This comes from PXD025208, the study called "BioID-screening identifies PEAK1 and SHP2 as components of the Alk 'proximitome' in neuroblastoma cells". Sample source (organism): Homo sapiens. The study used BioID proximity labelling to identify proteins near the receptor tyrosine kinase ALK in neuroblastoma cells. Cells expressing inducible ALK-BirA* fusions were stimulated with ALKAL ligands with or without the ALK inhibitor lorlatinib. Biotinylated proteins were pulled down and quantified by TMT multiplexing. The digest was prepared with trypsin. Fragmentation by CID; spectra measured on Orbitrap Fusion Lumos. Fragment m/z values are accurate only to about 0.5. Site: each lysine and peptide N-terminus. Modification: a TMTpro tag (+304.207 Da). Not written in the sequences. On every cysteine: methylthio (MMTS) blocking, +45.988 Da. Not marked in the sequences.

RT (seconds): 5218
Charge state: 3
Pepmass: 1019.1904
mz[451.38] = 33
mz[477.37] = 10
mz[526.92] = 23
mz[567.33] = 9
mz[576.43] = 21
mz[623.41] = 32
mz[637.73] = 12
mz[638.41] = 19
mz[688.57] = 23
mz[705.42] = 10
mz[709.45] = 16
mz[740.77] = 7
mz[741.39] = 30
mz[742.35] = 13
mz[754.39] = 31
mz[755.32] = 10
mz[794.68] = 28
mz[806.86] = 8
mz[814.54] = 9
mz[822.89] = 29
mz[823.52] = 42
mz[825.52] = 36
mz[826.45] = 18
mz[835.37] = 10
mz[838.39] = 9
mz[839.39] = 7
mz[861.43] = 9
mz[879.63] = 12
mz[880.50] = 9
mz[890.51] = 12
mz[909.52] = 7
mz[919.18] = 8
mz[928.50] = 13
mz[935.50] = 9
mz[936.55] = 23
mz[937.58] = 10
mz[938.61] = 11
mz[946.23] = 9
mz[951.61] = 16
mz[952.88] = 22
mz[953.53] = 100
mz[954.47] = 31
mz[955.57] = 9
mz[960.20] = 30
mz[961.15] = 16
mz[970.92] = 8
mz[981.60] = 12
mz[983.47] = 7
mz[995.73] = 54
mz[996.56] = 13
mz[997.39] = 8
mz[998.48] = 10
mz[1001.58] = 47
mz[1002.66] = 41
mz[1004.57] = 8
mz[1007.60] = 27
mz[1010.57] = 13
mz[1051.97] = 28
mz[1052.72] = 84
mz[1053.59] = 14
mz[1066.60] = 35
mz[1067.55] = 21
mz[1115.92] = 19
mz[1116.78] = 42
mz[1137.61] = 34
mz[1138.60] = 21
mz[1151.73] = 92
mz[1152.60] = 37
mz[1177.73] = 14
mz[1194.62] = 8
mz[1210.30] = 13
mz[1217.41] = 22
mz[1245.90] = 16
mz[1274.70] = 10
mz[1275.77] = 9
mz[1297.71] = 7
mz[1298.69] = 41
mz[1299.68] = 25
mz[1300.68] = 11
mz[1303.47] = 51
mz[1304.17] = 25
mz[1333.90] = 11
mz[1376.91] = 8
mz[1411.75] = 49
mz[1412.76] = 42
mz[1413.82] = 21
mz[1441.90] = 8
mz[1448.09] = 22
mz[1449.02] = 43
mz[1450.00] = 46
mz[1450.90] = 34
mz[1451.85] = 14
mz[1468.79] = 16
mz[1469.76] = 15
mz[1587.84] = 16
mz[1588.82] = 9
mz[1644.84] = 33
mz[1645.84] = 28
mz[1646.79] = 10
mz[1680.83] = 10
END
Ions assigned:
451.38,y1 +K
623.41,y3 +GD
754.39,y4 +M
825.52,y5 +A
953.53,y6 +Q
1066.60,y7 +I
1137.61,y8 +A
1274.70,y9 +H
688.57,y10^2 +T
1587.84,y12 +PD
794.68,y12^2
1644.84,y13 +G
822.89,y13^2
879.63,y14^2 +I
567.33,b2 +CL
638.41,b3 +A
709.45,b4 +A
838.39,b5 +E
1298.69,b9
1411.75,b10 +I
1468.79,b11 +G
1680.83,b13 +PD
960.20,b15^2 +TH
995.73,b16^2 +A
1151.73,b19^2 +IQA
1217.41,b20^2 +M
1245.90,b21^2 +G
1303.47,b22^2 +D
936.55,y6-NH3
477.37,y6^2 or b6^2
935.50,b6-H2O or y6-H2O
1051.97,b17^2 or y17^2
755.32,y4 M+1
826.45,y5 M+1
937.58,y6-NH3 M+1
954.47,y6 M+1
1067.55,y7 M+1
1138.60,y8 M+1
1275.77,y9 M+1
1299.68,b9 M+1
1412.76,b10 M+1
1469.76,b11 M+1
1588.82,y12 M+1
1645.84,y13 M+1
Likeliest peptide: CLAAEDVVFIGPDTHAIQAMGDK
Assignment confidence: 99%
Next best: -
Chemical formula: C121[13C]14H217N29[15N]4O40S3
Calculated monoisotopic mass: 3054.5474 Da
Precursor error: +0.7 ppm
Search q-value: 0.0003
Protein: Propionyl-CoA carboxylase alpha chain, mitochondrial (PCCA, P05165)
Taxon: Homo sapiens
Stretches of unproven order: C1-L2, D6-F9, P12-D13